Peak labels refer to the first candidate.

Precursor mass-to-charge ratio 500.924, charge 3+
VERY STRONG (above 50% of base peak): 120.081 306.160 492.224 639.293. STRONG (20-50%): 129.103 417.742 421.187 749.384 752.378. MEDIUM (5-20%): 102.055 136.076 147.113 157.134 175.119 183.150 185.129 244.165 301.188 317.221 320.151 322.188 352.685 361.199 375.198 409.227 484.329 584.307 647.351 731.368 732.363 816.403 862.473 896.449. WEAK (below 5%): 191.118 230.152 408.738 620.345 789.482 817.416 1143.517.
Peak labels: {"175.119": "y1 +R", "306.160": "y2 +M", "421.187": "y3 +D", "492.224": "y4 +A", "639.293": "y5 +F", "320.151": "y5^2", "752.378": "y6 +I", "1143.517": "y9 +DFE", "230.152": "b2 +KT", "620.345": "b5 +KDF", "749.384": "b6 +E", "375.198": "b6^2", "862.473": "b7 +I", "731.368": "b6-H2O", "732.363": "b6-NH3", "102.055": "immonium E", "120.081": "immonium F"}
Peptide: KTKDFEIFADMR
Posterior probability: 99%
Other candidates: none
Formula: C67H105N17O20S
Matched intensity: 70%
From protein: Hypothetical nucleotide binding protein (MMP0281, Q6M0I9)
Protein's organism: Methanococcus maripaludis
Measured neutral mass: 1499.750 Da
Order not fixed by the main ion series: K1-T2, D4-F5

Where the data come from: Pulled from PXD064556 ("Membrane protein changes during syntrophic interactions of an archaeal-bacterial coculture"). The study covers Nitratidesulfovibrio vulgaris str. Hildenborough and Methanococcus maripaludis S2. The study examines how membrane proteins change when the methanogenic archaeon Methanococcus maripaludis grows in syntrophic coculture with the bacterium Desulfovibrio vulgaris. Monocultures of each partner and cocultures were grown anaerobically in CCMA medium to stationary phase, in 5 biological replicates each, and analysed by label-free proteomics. The sample: treatment: monoculture; material: whole cells; medium: CCMA medium, anaerobic, 37 °C; time: stationary phase. For digestion, trypsin was used. Which instrument and fragmentation? Orbitrap Exploris 480 and HCD.